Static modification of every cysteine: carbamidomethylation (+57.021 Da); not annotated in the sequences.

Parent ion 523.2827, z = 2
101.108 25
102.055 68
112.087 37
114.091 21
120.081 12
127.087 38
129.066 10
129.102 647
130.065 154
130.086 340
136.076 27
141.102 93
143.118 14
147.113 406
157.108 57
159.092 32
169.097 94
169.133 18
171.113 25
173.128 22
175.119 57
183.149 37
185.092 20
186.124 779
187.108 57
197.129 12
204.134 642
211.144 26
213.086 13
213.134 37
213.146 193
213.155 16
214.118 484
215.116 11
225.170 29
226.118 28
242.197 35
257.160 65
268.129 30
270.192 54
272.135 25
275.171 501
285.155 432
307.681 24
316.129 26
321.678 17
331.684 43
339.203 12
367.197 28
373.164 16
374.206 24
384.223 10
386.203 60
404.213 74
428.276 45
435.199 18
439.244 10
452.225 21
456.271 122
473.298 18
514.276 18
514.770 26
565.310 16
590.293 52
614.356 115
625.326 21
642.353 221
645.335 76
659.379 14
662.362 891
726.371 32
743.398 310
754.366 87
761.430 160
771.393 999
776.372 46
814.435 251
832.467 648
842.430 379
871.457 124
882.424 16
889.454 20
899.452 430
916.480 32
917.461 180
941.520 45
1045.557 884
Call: RIWWEAGK, probability 0.99
Calculated monoisotopic mass: 1044.5505 Da
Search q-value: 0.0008
Annotated peaks: 101.108 is immonium K, 102.055 is immonium E, 112.087 is immonium R-NH3, 129.102 is y1-H2O, 130.086 is y1-NH3, 147.113 is y1, 159.092 is immonium W, 186.124 is y2-H2O, 187.108 is y2-NH3, 204.134 is y2, 242.197 is a2, 257.160 is y3-H2O, 270.192 is b2, 275.171 is y3, 321.678 is b4++, 386.203 is b5++, 404.213 is y4, 428.276 is a3, 439.244 is b3-NH3, 456.271 is b3, 514.276 is parent-H2O++, 514.770 is parent-NH3++, 590.293 is y5, 614.356 is a4, 625.326 is b4-NH3, 642.353 is b4, 743.398 is a5, 754.366 is b5-NH3, 771.393 is b5, 776.372 is y6, 814.435 is a6, 842.430 is b6, 871.457 is a7, 882.424 is b7-NH3, 889.454 is y7, 899.452 is b7, 1045.557 is parent

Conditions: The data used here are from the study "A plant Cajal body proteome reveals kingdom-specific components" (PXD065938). Sample origin: Nicotiana benthamiana. Sample details: material: leaf; extract: streptavidin-enriched biotinylated proteins; treatment: biotin labelling; method: Q Exactive HF, top7; pooled peak list. The protein sample was treated with trypsin for digestion. Peaks come from MaxQuant's processed lists, in which most multiply charged fragments are given as 1+.